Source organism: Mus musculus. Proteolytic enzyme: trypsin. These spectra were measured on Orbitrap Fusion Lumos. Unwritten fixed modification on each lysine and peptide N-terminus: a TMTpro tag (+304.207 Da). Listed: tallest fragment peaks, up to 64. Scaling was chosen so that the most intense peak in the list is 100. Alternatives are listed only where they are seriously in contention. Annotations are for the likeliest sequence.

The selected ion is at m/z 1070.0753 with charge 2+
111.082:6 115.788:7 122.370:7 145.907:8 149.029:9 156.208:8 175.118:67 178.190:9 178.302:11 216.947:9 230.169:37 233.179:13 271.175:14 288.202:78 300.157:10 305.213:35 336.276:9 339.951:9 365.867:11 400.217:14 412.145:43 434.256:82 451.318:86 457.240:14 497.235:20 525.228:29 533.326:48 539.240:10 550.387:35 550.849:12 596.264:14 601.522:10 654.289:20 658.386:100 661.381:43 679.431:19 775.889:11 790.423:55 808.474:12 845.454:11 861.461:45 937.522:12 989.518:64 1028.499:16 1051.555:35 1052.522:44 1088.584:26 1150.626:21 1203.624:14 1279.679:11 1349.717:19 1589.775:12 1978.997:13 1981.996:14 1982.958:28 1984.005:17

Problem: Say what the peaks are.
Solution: 451.318: y1, 434.256: b1, 989.518: b6, 790.423: b4, 533.326: b2, 861.461: b5, 661.381: b3, 550.387: y2, 1051.555: y6, 305.213: tag ion, 1088.584: b7, 1150.626: y7, 679.431: y3, 1349.717: y9, 808.474: y4

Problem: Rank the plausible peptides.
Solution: EVQEAQVNEEEVK
How sure: 0.99

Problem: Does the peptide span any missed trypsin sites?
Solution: Missed cleavages: none.

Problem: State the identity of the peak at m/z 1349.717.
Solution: The ion at m/z 1349.717 is y9, corresponding to the last 9 residues (AQVNEEEVK), charge 1+.

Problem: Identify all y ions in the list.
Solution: y1, y2, y3, y4, y6, y7 and y9.

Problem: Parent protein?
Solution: Ras association domain-containing protein 8 (Rassf8, Q8CJ96), residues 280 to 292.